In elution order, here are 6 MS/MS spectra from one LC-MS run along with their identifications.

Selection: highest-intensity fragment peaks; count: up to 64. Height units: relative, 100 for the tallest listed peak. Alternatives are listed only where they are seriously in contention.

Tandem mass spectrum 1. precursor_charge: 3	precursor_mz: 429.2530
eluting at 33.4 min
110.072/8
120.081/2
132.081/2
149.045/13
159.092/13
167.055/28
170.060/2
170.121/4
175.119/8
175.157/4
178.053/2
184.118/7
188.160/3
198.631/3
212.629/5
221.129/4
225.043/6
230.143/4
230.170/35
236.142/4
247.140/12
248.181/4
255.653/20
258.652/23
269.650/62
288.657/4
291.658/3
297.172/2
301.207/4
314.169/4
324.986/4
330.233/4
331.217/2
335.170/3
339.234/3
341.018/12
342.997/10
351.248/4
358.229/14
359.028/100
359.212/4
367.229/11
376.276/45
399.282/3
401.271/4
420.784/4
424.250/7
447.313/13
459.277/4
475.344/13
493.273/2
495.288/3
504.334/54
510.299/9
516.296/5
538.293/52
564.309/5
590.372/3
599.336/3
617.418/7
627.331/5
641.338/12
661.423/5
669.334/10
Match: [TMT6plex]-HGNMLGAK[TMT6plex]
Conf.: 99%
Bonds covered: 7 of 7
Identified fragments:
y1: 376.28
y2: 447.31
y3: 504.33
y4: 617.42
b1: 367.23
b1(2+): 184.12
b2: 424.25
b2(2+): 212.63
b3: 538.29
b3(2+): 269.65
b4: 669.33
b4(2+): 335.17
a1: 339.23
a3: 510.30
a4: 641.34
imm(H): 110.07
cleaved tag: 230.17

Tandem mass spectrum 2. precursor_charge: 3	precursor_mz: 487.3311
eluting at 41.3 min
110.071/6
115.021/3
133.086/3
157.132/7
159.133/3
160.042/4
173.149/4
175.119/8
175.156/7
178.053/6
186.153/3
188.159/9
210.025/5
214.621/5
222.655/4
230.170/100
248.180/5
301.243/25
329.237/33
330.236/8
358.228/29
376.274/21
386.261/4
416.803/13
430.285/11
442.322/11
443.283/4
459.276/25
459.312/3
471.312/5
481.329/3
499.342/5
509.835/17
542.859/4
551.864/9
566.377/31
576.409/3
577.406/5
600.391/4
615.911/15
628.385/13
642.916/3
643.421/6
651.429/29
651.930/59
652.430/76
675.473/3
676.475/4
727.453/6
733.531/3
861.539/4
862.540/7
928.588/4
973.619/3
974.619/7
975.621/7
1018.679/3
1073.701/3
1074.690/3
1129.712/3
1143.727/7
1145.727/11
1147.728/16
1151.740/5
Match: [TMT6plex]-VLGEVK[TMT6plex]K[TMT6plex]
Conf.: 99%
Bonds covered: 6 of 6
Identified fragments:
y1: 376.27
y2: 733.53
y3(2+): 416.80
y4(2+): 481.33
y5(2+): 509.84
y6(2+): 566.38
b1: 329.24
b2: 442.32
b3: 499.34
b4: 628.39
b5: 727.45
b6(2+): 542.86
a1: 301.24
a4: 600.39
cleaved tag: 230.17

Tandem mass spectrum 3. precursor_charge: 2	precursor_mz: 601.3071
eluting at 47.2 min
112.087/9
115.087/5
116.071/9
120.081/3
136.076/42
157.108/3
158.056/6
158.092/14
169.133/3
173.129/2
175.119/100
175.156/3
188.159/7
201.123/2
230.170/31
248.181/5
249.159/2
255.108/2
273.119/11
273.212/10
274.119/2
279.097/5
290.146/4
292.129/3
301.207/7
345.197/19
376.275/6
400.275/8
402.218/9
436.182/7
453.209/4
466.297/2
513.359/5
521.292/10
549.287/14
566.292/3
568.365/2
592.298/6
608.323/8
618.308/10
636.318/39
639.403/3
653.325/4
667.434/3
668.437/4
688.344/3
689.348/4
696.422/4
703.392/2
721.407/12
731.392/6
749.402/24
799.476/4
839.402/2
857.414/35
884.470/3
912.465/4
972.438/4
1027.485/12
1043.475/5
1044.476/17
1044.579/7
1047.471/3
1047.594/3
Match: [TMT6plex]-DGFSLYDR
Conf.: 99%
Bonds covered: 7 of 7
Identified fragments:
y1: 175.12
y2: 290.15
y3: 453.21
y4: 566.29
y5: 653.33
y7: 857.41
b1: 345.20
b2: 402.22
b3: 549.29
b4: 636.32
b5: 749.40
b6: 912.47
b7: 1027.49
y1-H2O: 157.11
y1-NH3: 158.09
y2-NH3: 273.12
y3-NH3: 436.18
y7-H2O: 839.40
b4-H2O: 618.31
b5-H2O: 731.39
a3: 521.29
a4: 608.32
a5: 721.41
a6: 884.47
precursor-H2O(2+): 592.30
SL-CO internal: 173.13
SL internal: 201.12
GFS-H2O internal: 274.12
YD internal: 279.10
GFS internal: 292.13
imm(R-NH3): 112.09
imm(F): 120.08
imm(Y): 136.08
cleaved tag: 230.17

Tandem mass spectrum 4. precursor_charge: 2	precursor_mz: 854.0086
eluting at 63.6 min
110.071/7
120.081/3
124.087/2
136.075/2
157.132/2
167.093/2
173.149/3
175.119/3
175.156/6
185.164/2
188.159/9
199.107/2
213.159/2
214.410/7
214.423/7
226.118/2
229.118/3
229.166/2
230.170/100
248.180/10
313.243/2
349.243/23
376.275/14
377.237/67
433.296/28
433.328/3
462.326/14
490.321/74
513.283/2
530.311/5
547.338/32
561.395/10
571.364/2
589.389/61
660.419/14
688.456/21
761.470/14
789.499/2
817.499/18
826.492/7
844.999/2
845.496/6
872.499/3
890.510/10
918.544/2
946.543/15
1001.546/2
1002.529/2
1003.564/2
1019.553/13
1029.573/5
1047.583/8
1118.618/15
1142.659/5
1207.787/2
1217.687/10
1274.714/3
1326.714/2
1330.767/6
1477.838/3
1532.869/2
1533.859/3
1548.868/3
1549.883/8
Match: [TMT6plex]-FLVVEETINGK[TMT6plex]
Conf.: 99%
Bonds covered: 10 of 10
Identified fragments:
y1: 376.28
y2: 433.30
y3: 547.34
y4: 660.42
y5: 761.47
y6: 890.51
y7: 1019.55
y8: 1118.62
y9: 1217.69
y10: 1330.77
b1: 377.24
b2: 490.32
b3: 589.39
b4: 688.46
b5: 817.50
b6: 946.54
b7: 1047.58
b9: 1274.71
y3-NH3: 530.31
y6-H2O: 872.50
y7-H2O: 1001.55
y7-NH3: 1002.53
b7-H2O: 1029.57
b8-H2O: 1142.66
a1: 349.24
a2: 462.33
a3: 561.40
a5: 789.50
a6: 918.54
precursor-H2O(2+): 845.00
precursor-NH3(2+): 845.50
LV-CO internal: 185.16
LV internal: 213.16
VE internal: 229.12
imm(F): 120.08
cleaved tag: 230.17

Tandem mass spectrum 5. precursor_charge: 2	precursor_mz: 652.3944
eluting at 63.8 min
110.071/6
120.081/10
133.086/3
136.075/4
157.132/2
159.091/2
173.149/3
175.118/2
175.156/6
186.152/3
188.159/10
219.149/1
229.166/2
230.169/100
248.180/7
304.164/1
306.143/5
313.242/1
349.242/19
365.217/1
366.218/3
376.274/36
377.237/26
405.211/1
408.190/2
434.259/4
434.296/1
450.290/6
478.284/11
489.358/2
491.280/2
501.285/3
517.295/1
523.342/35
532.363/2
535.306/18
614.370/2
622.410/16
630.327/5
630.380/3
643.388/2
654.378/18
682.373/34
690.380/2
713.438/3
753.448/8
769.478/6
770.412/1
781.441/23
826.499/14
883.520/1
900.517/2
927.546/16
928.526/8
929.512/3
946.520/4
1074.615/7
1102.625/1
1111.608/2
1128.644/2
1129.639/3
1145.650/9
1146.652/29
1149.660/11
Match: [TMT6plex]-FTGFVFK[TMT6plex]
Conf.: 99%
Bonds covered: 6 of 6
Identified fragments:
y1: 376.27
y2: 523.34
y3: 622.41
y4: 769.48
y5: 826.50
y6: 927.55
b1: 377.24
b2: 478.28
b3: 535.31
b4: 682.37
b5: 781.44
b3-H2O: 517.30
a1: 349.24
a2: 450.29
a4: 654.38
a5: 753.45
precursor-H2O(2+): 643.39
GFV internal: 304.16
TGF internal: 306.14
TGFV internal: 405.21
imm(F): 120.08
cleaved tag: 230.17

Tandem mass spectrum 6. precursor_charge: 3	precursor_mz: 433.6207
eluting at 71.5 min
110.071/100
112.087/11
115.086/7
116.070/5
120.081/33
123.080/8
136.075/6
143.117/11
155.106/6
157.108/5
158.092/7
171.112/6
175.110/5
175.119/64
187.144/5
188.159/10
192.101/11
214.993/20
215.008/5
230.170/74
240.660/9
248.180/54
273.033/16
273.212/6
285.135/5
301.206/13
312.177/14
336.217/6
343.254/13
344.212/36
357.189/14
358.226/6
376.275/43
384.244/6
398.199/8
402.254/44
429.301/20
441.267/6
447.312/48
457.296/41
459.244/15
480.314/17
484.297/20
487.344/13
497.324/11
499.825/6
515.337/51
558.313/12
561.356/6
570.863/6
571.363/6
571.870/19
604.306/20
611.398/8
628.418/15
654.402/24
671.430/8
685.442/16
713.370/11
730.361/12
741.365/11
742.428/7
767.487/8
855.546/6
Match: [TMT6plex]-ATLLGLGLRR
Conf.: 99%
Bonds covered: 7 of 9
Identified fragments:
y1: 175.12
y6: 671.43
y6(2+): 336.22
y9(2+): 499.83
b1: 301.21
b2: 402.25
b3: 515.34
b4: 628.42
b5: 685.44
b7: 855.55
y1-H2O: 157.11
y1-NH3: 158.09
y4-NH3: 484.30
y6-NH3: 654.40
y7-NH3: 767.49
b2-H2O: 384.24
b3-H2O: 497.32
a1: 273.21
a3: 487.34
imm(R-NH3): 112.09
cleaved tag: 230.17

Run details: Cleaved with trypsin.